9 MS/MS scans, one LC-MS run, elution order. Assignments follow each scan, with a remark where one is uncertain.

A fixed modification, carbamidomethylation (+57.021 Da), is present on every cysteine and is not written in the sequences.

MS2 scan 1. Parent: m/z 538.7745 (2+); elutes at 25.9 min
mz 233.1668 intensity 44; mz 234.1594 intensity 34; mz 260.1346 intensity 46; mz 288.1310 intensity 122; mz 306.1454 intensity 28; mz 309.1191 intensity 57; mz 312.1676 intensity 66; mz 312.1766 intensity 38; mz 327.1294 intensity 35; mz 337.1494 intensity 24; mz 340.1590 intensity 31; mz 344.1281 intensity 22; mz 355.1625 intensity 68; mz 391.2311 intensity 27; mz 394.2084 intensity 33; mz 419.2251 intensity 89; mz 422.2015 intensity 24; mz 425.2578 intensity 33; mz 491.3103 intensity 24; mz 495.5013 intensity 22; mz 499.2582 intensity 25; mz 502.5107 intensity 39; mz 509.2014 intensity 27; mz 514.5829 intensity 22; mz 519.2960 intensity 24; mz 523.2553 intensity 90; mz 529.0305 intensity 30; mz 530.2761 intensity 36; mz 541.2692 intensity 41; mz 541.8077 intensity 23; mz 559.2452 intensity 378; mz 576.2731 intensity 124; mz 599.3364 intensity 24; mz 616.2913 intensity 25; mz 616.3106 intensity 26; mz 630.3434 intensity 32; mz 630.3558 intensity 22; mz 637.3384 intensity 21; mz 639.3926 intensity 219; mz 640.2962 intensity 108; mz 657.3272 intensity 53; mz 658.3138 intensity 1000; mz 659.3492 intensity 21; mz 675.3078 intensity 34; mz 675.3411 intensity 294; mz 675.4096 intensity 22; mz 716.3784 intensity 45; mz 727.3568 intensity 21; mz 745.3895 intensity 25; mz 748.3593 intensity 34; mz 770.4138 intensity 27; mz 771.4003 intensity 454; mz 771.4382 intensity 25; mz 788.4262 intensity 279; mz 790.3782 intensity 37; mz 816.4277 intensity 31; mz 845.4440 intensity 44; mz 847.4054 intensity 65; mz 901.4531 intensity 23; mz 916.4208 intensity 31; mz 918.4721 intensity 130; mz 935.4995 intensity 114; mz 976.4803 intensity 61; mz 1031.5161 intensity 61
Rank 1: not identified
Neutral mass: 1075.534 Da

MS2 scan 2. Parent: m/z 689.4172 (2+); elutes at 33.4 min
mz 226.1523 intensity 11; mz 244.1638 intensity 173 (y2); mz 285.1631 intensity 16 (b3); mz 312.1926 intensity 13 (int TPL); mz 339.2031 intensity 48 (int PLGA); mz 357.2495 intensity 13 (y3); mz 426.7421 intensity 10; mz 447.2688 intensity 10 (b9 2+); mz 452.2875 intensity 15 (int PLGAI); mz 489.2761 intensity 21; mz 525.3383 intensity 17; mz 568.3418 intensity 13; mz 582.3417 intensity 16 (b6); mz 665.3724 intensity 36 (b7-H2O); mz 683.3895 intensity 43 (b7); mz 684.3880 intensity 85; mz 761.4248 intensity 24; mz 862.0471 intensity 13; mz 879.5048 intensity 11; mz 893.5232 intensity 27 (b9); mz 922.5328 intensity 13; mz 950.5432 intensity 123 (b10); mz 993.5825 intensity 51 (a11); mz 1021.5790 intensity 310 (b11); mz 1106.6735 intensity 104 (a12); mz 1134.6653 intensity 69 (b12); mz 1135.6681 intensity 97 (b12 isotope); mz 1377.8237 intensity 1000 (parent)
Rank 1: GARPTVTPLGAIPK
Assignment confidence: 0.99
Taxon: Caulobacter vibrioides
Neutral mass: 1376.820 Da
Termini: one end was not made by the enzyme

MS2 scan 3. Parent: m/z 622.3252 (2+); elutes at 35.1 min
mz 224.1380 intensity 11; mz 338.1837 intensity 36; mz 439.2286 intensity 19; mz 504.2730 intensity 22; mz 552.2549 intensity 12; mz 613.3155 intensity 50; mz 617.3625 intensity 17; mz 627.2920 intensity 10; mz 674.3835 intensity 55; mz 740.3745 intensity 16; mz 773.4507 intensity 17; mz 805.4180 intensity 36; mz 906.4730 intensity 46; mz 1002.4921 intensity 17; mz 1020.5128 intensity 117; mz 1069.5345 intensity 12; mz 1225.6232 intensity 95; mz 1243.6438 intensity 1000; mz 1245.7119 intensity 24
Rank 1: unknown
Neutral mass: 1242.636 Da

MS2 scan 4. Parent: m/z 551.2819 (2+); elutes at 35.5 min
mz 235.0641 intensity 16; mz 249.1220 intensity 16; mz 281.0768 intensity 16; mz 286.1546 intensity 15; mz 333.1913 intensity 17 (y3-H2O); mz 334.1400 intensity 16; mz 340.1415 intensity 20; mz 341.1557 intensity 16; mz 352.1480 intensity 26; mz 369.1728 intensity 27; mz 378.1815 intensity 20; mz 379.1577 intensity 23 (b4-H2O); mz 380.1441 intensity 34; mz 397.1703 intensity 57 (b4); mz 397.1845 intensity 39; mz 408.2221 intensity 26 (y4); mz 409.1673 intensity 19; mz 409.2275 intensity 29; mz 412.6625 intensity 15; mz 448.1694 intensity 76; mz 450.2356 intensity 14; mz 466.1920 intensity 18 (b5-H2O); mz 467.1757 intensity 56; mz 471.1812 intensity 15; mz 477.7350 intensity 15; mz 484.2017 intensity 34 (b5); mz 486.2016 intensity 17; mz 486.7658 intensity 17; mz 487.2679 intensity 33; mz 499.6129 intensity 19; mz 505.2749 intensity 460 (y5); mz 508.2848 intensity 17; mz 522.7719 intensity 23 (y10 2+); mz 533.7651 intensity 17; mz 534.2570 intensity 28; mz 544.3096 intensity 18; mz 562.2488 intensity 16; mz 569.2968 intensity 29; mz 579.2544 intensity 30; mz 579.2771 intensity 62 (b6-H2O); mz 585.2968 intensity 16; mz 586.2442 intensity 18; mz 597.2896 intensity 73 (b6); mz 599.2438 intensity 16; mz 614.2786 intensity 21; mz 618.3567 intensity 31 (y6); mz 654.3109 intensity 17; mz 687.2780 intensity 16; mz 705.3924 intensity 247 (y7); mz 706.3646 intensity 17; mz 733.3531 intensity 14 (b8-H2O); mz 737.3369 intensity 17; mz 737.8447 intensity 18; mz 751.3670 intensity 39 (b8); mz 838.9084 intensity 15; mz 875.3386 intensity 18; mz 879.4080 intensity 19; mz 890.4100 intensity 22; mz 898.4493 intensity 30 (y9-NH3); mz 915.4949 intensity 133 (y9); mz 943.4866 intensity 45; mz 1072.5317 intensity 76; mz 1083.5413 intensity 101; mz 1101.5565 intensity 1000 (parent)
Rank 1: GEE(-h2o)VSIPGFGK
Assignment confidence: 0.80
Alternatives: GE(-h2o)EVSIPGFGK (0.10)
The doubt is over which residue is modified.
Taxon: Caulobacter vibrioides
Neutral mass: 1100.549 Da

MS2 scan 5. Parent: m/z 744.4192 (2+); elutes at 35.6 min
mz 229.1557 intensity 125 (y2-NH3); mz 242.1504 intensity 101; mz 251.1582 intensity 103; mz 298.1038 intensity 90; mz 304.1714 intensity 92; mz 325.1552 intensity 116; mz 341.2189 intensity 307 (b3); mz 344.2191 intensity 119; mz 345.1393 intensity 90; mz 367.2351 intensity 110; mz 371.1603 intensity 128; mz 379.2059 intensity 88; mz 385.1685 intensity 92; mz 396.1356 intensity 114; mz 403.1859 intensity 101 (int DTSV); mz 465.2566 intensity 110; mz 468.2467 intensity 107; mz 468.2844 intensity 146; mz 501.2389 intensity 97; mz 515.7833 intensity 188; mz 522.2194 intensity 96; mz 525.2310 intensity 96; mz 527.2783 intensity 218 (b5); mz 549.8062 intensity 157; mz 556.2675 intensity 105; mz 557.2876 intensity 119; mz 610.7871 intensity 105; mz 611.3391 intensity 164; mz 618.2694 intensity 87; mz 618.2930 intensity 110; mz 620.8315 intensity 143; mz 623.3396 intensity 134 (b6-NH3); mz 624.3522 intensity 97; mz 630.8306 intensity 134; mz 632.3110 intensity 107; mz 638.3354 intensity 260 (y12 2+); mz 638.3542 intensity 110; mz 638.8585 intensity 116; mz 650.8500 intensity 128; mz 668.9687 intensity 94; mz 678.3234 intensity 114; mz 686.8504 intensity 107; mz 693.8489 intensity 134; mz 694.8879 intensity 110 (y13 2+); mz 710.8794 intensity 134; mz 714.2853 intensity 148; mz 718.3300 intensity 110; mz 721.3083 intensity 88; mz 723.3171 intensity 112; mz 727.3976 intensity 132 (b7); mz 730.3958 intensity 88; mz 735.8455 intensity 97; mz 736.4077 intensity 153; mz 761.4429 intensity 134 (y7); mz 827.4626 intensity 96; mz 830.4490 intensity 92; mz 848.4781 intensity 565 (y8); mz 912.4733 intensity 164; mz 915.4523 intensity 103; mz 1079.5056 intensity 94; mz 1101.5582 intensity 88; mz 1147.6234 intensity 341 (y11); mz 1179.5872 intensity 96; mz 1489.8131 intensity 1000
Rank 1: VLQAN(deam)ISDTSVIVK
Assignment confidence: 0.80
Alternatives: none of these (0.20)
Neutral mass: 1486.824 Da

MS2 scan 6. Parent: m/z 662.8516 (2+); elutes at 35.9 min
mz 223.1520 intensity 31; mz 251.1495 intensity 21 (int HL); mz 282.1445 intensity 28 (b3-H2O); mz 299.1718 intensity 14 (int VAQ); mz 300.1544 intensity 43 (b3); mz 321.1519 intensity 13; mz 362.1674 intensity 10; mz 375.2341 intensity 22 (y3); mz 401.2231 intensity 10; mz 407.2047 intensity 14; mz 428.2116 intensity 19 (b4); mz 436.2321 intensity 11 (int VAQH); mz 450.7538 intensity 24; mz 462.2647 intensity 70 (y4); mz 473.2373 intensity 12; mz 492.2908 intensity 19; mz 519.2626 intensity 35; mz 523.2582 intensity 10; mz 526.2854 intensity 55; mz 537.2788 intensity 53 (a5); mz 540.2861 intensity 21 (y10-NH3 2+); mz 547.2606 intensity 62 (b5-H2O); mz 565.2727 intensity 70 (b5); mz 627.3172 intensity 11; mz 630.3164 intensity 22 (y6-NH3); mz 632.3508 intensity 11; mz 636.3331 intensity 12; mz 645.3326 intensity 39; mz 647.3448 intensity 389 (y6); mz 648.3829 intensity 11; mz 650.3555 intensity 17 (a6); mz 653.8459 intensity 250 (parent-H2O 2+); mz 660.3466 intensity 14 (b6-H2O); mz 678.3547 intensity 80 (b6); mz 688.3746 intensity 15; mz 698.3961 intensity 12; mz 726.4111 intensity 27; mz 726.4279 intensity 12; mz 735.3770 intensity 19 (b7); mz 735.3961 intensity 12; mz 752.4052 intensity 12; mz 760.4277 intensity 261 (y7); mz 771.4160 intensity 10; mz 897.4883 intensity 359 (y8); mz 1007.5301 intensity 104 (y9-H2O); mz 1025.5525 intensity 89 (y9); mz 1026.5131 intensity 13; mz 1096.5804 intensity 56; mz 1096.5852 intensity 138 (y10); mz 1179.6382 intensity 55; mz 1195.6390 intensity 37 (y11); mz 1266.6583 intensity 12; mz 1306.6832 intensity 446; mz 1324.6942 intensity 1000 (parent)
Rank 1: EVAQHLGQSTVR
Assignment confidence: 0.99
Taxon: Caulobacter vibrioides
Neutral mass: 1323.689 Da
Termini: one end was not made by the enzyme

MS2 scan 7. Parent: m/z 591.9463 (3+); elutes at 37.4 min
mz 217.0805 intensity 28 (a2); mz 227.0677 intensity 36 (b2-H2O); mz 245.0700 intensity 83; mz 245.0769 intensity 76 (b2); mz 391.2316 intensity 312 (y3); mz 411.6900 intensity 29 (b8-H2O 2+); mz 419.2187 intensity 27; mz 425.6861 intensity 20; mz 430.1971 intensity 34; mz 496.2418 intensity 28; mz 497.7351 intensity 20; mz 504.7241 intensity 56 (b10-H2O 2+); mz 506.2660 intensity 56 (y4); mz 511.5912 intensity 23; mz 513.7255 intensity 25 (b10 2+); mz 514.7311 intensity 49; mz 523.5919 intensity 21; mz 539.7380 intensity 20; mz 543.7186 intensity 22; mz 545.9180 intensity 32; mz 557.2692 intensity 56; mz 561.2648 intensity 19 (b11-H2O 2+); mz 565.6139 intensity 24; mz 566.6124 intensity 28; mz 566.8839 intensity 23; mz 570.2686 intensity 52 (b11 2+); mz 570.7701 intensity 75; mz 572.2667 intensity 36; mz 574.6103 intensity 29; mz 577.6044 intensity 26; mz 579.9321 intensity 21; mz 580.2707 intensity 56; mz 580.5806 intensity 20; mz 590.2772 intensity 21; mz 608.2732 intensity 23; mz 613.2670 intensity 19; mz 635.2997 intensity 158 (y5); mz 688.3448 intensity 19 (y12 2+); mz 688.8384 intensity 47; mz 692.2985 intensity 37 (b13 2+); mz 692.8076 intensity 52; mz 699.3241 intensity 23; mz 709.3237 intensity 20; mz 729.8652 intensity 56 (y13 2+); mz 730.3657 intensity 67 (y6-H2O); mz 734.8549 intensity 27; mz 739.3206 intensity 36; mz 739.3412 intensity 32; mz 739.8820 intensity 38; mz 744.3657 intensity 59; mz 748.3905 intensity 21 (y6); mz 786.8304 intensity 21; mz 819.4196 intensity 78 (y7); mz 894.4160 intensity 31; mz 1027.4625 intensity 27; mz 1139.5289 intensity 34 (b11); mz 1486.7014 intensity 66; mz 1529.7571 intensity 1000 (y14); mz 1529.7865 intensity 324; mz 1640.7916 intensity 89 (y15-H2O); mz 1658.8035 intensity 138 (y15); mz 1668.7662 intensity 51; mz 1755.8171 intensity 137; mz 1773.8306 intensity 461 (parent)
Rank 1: DEAT(-h2o)GDRLDALEDPFK
Assignment confidence: 0.85
Alternatives: none of these (0.15)
Taxon: Caulobacter vibrioides
Neutral mass: 1772.817 Da

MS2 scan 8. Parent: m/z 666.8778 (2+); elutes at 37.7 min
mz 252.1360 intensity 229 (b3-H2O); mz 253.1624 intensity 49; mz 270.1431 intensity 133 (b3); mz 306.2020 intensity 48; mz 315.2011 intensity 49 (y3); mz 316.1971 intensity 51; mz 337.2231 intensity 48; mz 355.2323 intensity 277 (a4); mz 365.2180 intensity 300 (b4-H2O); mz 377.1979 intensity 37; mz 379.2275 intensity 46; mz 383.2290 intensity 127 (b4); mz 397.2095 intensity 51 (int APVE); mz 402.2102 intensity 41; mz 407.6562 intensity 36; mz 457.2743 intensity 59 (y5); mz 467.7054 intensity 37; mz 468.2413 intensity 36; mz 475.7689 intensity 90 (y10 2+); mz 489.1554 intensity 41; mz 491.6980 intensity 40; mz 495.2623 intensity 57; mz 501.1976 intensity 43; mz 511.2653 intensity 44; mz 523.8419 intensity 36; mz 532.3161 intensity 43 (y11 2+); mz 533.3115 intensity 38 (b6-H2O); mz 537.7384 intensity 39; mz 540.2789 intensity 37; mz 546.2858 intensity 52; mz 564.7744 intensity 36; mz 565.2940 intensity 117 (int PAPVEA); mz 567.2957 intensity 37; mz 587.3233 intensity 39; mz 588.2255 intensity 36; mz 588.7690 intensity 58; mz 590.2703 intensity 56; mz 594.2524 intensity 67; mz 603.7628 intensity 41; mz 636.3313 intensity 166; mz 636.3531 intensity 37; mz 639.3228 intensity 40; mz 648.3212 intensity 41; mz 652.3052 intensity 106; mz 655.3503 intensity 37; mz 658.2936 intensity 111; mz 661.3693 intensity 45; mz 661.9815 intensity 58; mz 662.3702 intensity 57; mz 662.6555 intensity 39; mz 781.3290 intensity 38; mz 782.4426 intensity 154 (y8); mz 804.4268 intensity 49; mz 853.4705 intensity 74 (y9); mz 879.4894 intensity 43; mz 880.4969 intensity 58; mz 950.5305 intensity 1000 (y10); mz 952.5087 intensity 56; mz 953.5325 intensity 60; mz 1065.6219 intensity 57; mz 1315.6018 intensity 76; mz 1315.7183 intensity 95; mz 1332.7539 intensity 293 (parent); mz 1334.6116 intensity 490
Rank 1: PATIPAPVEAAPAK
Assignment confidence: 0.90
Taxon: Caulobacter vibrioides
Neutral mass: 1331.741 Da
Termini: one end was not made by the enzyme

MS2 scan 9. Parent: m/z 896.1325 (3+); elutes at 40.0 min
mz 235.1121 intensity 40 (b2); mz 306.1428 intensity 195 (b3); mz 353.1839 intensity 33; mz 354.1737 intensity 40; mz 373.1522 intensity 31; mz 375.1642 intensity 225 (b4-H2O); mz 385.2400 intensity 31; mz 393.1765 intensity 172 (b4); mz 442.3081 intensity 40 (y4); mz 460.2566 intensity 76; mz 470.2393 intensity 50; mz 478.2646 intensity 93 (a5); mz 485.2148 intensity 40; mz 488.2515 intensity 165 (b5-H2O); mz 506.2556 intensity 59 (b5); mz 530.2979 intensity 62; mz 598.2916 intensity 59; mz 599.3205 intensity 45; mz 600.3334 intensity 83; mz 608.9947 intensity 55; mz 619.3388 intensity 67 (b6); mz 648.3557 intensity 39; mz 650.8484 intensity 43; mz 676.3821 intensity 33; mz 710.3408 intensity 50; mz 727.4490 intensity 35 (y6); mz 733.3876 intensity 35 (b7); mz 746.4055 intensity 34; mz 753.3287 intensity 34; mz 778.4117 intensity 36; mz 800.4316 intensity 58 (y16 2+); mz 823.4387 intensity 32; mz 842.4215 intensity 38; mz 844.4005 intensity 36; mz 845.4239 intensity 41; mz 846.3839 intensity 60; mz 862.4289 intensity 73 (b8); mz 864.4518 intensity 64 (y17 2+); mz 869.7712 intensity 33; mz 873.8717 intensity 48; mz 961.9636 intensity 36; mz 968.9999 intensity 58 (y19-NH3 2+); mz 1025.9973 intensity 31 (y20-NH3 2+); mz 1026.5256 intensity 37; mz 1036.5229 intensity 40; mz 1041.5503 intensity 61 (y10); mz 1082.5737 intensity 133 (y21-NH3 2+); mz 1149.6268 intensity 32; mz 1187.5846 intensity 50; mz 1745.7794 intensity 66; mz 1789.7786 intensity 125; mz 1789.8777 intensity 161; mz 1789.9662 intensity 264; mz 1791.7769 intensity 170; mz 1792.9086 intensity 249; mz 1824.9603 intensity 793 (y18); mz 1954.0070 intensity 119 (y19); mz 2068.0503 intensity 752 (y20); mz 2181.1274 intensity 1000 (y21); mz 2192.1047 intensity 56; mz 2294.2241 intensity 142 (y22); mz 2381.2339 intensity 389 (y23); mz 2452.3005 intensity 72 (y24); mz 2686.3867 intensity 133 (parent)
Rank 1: SFASIINEPQGAIMSVGAGEQ(deam)RPVVK
Assignment confidence: 0.90
Taxon: Caulobacter vibrioides
Neutral mass: 2685.376 Da

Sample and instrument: Sampled organism(s): Caulobacter vibrioides NA1000. Experimental condition: strain: NA1000; material: whole cells. Digestion was done with trypsin. The mass spectrometer used for acquisition was timsTOF Pro.